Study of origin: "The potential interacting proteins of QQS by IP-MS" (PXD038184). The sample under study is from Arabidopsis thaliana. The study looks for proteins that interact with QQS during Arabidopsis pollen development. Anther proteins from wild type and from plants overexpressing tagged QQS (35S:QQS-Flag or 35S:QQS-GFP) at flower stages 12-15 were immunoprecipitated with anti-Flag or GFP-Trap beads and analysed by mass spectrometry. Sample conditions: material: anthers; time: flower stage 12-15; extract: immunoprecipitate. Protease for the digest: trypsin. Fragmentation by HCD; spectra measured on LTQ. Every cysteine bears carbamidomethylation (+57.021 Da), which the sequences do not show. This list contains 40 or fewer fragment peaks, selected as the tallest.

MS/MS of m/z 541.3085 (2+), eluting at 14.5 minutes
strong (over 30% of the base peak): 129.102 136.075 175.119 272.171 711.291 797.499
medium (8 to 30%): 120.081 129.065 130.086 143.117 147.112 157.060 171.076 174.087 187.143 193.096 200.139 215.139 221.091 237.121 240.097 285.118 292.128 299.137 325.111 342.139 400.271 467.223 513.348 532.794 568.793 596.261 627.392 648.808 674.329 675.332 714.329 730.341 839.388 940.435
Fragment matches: {"175.119": "y1 +R", "272.171": "y2 +P", "513.348": "y4 +IK", "627.392": "y5 +N", "797.499": "y7 +GL", "157.060": "b1 +[Formyl]-Q", "285.118": "b2 +Q", "342.139": "b3 +G", "325.111": "b3-NH3", "129.065": "a1", "532.794": "p-NH3^2"}
Peptide: [Formyl]-QQGLNIKPR (confidence 0.90)
Monoisotopic mass: 1080.6040 Da
Precursor mass error: -1.4 ppm
Intensity explained: 29%
Backbone bonds with an ion: 7 of 8
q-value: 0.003
Precursor neutral mass: 1080.602 Da
Residues whose order the peaks leave open: I6-K7